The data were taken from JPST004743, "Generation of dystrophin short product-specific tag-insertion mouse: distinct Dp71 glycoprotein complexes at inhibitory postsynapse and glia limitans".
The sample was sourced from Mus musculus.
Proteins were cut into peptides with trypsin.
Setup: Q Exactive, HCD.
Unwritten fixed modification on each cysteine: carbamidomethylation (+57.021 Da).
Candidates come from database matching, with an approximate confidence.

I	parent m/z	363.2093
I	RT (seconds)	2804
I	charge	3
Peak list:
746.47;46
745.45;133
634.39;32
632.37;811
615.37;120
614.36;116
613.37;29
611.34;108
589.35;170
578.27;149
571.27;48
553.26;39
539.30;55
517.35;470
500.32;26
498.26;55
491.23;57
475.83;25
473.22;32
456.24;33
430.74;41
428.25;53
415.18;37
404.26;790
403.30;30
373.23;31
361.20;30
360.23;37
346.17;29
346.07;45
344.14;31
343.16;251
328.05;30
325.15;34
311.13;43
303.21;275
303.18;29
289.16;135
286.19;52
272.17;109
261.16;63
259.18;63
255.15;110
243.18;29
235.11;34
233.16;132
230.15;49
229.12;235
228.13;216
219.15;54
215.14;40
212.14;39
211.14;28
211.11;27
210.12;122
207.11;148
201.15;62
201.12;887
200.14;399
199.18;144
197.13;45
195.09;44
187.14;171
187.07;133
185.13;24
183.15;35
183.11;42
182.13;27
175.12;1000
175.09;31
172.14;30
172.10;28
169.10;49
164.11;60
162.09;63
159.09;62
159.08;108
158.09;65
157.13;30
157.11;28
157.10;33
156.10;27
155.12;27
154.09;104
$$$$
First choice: (fo)-KADIDLTKR
Est. probability: 90%
Lower-ranked matches: none close
Molecular formula: C46H82N14O16
Monoisotopic mass: 1086.6033 Da
Precursor mass error: +2.5 ppm
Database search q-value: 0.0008
Assigned peaks: 175.12 y1 | 303.21 y2 | 404.26 y3 | 517.35 y4 | 259.18 y4++ | 632.37 y5 | 745.45 y6 | 373.23 y6++ | 430.74 y7++ | 157.10 b1 | 228.13 b2 | 343.16 b3 | 456.24 b4 | 571.27 b5 | 157.11 y1-H2O | 158.09 y1-NH3 | 286.19 y2-NH3 | 500.32 y4-NH3 | 614.36 y5-H2O | 210.12 b2-H2O | 211.11 b2-NH3 | 325.15 b3-H2O | 553.26 b5-H2O | 200.14 a2 | 428.25 a4 | 159.08 internal AD-CO | 187.07 internal AD | 187.14 internal LT-CO | 197.13 internal LT-H2O | 201.12 internal DI-CO | 212.14 internal TK-H2O | 215.14 internal LT | 229.12 internal DI | 230.15 internal TK | 344.14 internal DID | 415.18 internal ADID